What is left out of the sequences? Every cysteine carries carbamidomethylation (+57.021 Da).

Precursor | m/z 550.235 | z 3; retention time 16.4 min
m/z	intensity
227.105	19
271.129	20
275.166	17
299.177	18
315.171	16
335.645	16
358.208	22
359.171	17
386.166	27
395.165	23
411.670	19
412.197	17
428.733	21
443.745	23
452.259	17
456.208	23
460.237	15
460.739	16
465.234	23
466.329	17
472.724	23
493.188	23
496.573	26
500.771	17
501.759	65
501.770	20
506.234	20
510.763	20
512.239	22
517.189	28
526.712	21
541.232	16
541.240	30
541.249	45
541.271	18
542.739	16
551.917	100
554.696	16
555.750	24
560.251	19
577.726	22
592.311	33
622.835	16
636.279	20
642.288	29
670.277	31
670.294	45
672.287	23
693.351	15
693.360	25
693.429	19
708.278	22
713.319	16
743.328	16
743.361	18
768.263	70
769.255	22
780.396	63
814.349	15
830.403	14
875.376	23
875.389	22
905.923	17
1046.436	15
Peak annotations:
  768.26 b6
  780.40 y7
  592.31 y5
  670.28 b6-H3PO4
  541.24 b5-H3PO4
  386.17 b7-H3PO4^2
  693.36 y6
  275.17 y2
  412.20 b4-H3PO4
  335.65 b6-H3PO4^2
  1046.44 b10-H3PO4
Assignment: RDAS(+79.97)EETSTSVMQK
ID confidence: near certain, 99%
Alternatives: n/a
Modified residues: phosphorylation on S4; Molecular formula: C61H106N19O30PS; Calculated mass: 1647.6811 Da; Matched intensity: 22%; Bonds covered: 5 of 13; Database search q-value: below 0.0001; Protein match: Nonsense-mediated mRNA decay factor SMG9 (SMG9, Q9H0W8); Protein's organism: Homo sapiens; Measured neutral mass: 1647.683 Da; Order not shown by the fragments: R1-E6, S10-M12, Q13-K14

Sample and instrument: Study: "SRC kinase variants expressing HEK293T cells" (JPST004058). Source organism: Homo sapiens. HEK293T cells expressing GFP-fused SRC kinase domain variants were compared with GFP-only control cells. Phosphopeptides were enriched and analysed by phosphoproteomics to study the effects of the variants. The sample: strain: HEK293T; material: cell lysate; extract: TiO2 phosphopeptide enrichment; genotype: GFP only (control). The proteins were cleaved with trypsin.